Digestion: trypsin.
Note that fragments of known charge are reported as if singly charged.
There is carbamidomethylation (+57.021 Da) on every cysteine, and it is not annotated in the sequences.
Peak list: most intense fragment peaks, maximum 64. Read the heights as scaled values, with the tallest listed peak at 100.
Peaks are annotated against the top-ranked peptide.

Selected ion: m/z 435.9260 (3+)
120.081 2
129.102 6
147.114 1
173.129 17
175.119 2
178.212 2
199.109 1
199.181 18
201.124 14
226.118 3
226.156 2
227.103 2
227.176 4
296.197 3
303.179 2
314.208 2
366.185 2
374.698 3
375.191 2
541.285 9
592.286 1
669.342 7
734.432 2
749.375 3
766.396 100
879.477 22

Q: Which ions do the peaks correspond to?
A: 175.119: y1+ | 303.179: y2+ | 541.285: y4+ | 669.342: y5+ | 766.396: y6+ | 879.477: y7+ | 227.176: b2+ | 314.208: b3+ | 749.375: y6-NH3+ | 374.698: y6-H2O++ | 375.191: y6-NH3++ | 296.197: b3-H2O+ | 199.181: a2+ | 173.129: int IS-CO | 201.124: int IS | 226.118: int PQ | 592.286: int PQTHQ

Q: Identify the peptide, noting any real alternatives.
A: IISILPQTHQR
Posterior probability: 99%

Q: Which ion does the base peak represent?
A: The ion y6+ gives the peak at m/z 766.396; it corresponds to the last 6 residues (PQTHQR), charge 1+.